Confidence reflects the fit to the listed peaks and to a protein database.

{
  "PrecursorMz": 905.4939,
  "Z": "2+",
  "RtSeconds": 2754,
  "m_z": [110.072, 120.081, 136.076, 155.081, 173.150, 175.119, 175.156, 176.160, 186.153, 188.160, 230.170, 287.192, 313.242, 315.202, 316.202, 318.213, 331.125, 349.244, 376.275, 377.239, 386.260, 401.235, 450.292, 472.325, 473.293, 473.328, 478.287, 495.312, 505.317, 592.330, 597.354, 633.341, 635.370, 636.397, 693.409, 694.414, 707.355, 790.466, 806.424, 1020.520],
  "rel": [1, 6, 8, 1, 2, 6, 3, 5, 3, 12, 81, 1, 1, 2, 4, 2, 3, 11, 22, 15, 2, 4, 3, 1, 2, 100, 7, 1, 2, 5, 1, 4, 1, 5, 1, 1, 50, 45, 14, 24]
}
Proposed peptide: (tmt)-FTNDVVDPGYPK(tmt), probability 0.99
Modifications: a TMT 6/10/11-plex tag on the N-terminus and a TMT 6/10/11-plex tag on K12 | Bonds covered: 10 of 11 | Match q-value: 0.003 | From protein: Proteoglycan 4 (Prg4, Q9JM99) | Protein positions: 868-879 | Species: Mus musculus
Annotation:
y2+	473.33
cleaved tag	230.17
b4+	707.36
y5+	790.47
b7+	1020.52
y1+	376.28
b1+	377.24
b5+	806.42
a1+	349.24
imm(Y)	136.08
b2+	478.29
imm(F)	120.08
y3+	636.40
b3+	592.33
a2+	450.29
int. TND	331.13
int. PG	155.08
y4+	693.41

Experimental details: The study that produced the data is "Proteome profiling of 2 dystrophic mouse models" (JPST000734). Species of origin: Mus musculus. Sample details: strain: C57BL/6 background; material: tibialis anterior muscle; health: mixed: healthy and Duchenne muscular dystrophy models; time: 80 weeks of age; multiplexed genotypes: wild type, mdx, mdx52 (3 mice each); fraction: IEF fraction 26. The protease here was trypsin. Fragmentation was carried out by HCD, with Q Exactive as the instrument.